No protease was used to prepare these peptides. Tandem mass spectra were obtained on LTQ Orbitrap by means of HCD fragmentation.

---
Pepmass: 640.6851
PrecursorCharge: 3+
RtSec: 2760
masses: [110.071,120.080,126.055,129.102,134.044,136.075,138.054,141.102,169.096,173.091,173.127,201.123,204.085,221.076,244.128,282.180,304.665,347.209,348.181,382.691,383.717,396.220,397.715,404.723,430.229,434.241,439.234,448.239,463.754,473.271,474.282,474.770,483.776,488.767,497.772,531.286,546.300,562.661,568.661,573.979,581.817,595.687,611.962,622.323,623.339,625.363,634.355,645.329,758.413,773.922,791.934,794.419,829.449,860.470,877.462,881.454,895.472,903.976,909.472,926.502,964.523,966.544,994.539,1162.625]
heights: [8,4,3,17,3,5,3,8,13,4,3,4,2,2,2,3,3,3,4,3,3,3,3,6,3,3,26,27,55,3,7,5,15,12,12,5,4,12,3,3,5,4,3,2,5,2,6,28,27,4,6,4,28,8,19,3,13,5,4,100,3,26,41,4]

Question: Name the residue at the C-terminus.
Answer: Glutamate, i.e. E.

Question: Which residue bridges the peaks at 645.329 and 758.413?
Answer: The difference is 113.084, which corresponds to leucine or isoleucine (L/I), residue mass 113.084.

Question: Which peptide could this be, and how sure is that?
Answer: LSHNRISSVPAINNRLE (confidence 99%)

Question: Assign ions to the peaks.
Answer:
531.29 → y4
645.33 → y5
758.41 → y6
829.45 → y7
926.50 → y8
463.75 → y8++
791.93 → y14++
860.47 → y15++
573.98 → y15+++
903.98 → y16++
201.12 → b2
304.67 → b5++
404.72 → b7++
895.47 → b8
448.24 → b8++
994.54 → b9
497.77 → b9++
546.30 → b10++
1162.63 → b11
581.82 → b11++
909.47 → y8-NH3
877.46 → b8-H2O
439.23 → b8-H2O++
488.77 → b9-H2O++
173.13 → a2
966.54 → a9
141.10 → internal-PA-CO
169.10 → internal-PA
282.18 → internal-PAI
396.22 → internal-PAIN
110.07 → immonium H